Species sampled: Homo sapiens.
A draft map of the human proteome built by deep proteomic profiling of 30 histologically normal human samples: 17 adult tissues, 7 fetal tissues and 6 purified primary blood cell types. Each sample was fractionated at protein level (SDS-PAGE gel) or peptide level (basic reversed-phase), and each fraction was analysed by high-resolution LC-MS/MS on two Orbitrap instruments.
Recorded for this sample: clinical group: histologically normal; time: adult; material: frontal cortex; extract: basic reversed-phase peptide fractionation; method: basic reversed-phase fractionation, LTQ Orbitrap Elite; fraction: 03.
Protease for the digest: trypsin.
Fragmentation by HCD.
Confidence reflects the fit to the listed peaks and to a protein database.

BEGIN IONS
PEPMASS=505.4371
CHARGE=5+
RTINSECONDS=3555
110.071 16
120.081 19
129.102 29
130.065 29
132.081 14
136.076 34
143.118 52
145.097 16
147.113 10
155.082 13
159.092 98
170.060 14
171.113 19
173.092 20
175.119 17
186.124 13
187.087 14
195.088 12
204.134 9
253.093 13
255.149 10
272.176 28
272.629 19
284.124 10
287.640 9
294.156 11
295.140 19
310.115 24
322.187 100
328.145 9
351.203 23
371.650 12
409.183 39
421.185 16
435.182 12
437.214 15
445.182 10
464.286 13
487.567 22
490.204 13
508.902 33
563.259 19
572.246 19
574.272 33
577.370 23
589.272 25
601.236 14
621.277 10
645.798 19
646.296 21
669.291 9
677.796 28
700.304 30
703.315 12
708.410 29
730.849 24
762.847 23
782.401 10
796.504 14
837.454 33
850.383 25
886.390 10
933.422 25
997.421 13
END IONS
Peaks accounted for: 175.119 is y1 +R, 322.187 is y2 +F, 437.214 is y3 +D, 574.272 is y4 +H, 287.640 is y4^2, 703.315 is y5 +E, 850.383 is y6 +F, 997.421 is y7 +M[Oxidation], 563.259 is y8^2 +K, 677.796 is y10^2 +ND, 762.847 is y12^2 +GL, 508.902 is y12^3, 294.156 is b3 +VGH, 409.183 is b4 +D, 572.246 is b5 +Y, 700.304 is b6 +Q, 886.390 is b7 +W, 933.422 is y7-CH4SO, 490.204 is y7-H2O^2, 645.798 is y10-CH4SO^2, 730.849 is y12-CH4SO^2, 435.182 is b7-NH3^2, 129.102 is a2, 143.118 is internal IG-CO, 171.113 is internal IG, 195.088 is internal GH, 253.093 is internal HD, 310.115 is internal GHD, 110.071 is imm. H, 120.081 is imm. F, 136.076 is imm. Y, 159.092 is imm. W, 646.296 is y10-CH4SO^2+i
Peptide call: VGHDYQWIGLNDKM[Oxidation]FEHDFR (prob. 99%)
Modified residues: oxidation on M14; Chemical formula: C114H159N31O33S; Calculated monoisotopic mass: 2522.1437 Da; Protein's organism: Homo sapiens; Observed mass: 2522.149 Da